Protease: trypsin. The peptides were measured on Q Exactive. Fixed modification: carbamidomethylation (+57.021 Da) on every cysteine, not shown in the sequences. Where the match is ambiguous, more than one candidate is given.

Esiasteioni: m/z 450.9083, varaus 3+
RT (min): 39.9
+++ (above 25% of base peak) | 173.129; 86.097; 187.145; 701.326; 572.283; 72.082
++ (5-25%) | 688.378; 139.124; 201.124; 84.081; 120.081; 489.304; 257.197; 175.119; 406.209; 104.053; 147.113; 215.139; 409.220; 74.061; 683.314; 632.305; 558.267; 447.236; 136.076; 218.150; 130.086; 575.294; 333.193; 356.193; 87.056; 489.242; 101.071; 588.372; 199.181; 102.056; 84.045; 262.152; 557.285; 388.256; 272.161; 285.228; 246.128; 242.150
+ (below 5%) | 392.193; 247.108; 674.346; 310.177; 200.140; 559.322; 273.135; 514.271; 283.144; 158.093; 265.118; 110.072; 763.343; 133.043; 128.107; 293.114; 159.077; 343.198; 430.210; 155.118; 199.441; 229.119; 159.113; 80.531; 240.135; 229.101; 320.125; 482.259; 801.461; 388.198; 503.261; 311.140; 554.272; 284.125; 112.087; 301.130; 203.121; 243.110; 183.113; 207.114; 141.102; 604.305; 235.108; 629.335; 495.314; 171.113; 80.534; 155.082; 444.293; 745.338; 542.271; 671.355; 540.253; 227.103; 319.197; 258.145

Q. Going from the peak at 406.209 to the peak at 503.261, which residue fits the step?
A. A difference of 97.052 is observed; it matches proline (P), residue mass 97.053.

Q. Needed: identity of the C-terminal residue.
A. The residue is lysine (K).

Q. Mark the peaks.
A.
147.11  y1
74.06  y1^2
218.15  y2
388.26  y4
489.30  y5
588.37  y6
406.21  b4
503.26  b5
632.31  b6
763.34  b7
130.09  y1-NH3
200.14  y2-H2O
201.12  y2-NH3
388.20  b4-H2O
745.34  b7-H2O
604.31  a6
240.14  VTG-H2O internal
242.15  GLA internal
258.15  VTG internal
272.16  TGL internal
284.13  GPE internal
343.20  TGLA internal
72.08  Imm-V
84.05  Imm-E-H2O
84.08  Imm-K-NH3
86.10  Imm-L/I
102.06  Imm-E
104.05  Imm-M
136.08  Imm-Y

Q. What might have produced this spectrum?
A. KGYGPEMVTGLAK - 0.99
Apparently also in the isolation window: TLIQNWK/2 at m/z 451.76, with b2 215.14, y2 333.19, y3 447.24, y4 575.29, y5 688.38, y6 801.46